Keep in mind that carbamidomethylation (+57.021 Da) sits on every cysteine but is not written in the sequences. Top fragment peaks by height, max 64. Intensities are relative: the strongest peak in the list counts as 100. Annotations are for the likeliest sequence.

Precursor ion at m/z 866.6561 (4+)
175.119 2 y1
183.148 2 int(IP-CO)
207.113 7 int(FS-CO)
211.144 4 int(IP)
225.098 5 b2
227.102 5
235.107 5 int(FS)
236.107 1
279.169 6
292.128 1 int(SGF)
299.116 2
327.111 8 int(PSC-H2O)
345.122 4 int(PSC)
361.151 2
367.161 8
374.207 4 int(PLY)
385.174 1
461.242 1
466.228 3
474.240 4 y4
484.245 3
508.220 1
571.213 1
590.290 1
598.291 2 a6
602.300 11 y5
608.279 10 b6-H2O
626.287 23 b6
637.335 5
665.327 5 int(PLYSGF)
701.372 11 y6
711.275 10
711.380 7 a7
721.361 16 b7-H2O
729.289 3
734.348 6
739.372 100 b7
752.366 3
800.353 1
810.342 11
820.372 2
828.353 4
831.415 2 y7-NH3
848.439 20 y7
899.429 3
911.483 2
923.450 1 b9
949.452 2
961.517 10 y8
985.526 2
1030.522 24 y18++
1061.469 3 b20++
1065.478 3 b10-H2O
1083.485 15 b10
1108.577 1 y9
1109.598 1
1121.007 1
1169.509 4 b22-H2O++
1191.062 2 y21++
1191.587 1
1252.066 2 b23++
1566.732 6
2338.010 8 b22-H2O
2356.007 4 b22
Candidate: HSQTTAIPSCPEGTVPLYSGFSFLFVQGNQR with a calcium ion in place of two protons (+37.947 Da); the site is not settled - 0.40

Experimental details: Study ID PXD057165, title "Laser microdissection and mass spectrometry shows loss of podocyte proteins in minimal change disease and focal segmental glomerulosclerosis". The biological source of the sample is Homo sapiens. Recorded for this sample: material: kidney glomeruli (laser-microdissected, FFPE biopsy); clinical group: membranous nephropathy. enzyme=trypsin. Which instrument? Q Exactive.